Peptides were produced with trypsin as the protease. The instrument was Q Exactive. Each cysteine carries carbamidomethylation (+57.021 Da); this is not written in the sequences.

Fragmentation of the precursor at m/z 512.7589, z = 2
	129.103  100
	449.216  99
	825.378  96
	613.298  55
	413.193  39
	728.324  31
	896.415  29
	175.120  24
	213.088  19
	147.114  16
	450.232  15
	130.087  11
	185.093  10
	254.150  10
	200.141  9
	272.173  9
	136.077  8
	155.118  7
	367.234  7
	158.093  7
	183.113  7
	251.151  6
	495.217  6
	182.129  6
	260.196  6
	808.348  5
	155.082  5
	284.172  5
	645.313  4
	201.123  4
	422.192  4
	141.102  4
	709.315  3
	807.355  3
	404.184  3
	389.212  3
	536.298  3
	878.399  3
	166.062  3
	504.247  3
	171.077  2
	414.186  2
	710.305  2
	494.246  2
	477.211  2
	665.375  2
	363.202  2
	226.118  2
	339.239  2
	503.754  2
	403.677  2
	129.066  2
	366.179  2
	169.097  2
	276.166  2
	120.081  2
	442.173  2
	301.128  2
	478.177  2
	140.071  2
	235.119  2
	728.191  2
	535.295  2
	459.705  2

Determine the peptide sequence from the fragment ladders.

The precursor at m/z 512.7589, charge 2+, has a neutral mass of 1023.503 Da.

From the C-terminus, the y series, with water plus one proton (19.018) as its origin:
y1 175.120: +156.102 = R
y2 276.166: +101.046 = T
y3 363.202: +87.036 = S
y4 450.232: +87.030 = S
y5 613.298: +163.066 = Y
y6 728.324: +115.026 = D
y7 825.378: +97.054 = P
y8 896.415: +71.037 = A
The gap from the last y ion to the whole peptide (MH+) is 128.10, which corresponds to K

Matched to KAPDYSSTR, 1023.499 Da calc.

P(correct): 99%
Interpreted peaks:
| m/z | ion |
|---|---|
| 825.38 | y7 |
| 613.30 | y5 |
| 413.19 | y7^2 |
| 728.32 | y6 |
| 896.42 | y8 |
| 175.12 | y1 |
| 213.09 | internal PD |
| 450.23 | y4 |
| 185.09 | internal PD-CO |
| 200.14 | b2 |
| 136.08 | Imm-Y |
| 158.09 | y1-NH3 |
| 183.11 | b2-NH3 |
| 182.13 | b2-H2O |
| 808.35 | y7-NH3 |
| 141.10 | internal AP-CO |
| 404.18 | y7-H2O^2 |
| 878.40 | y8-H2O |
| 504.25 | prec-NH3^2 |
| 363.20 | y3 |
| 503.75 | prec-H2O^2 |
| 169.10 | internal AP |
| 276.17 | y2 |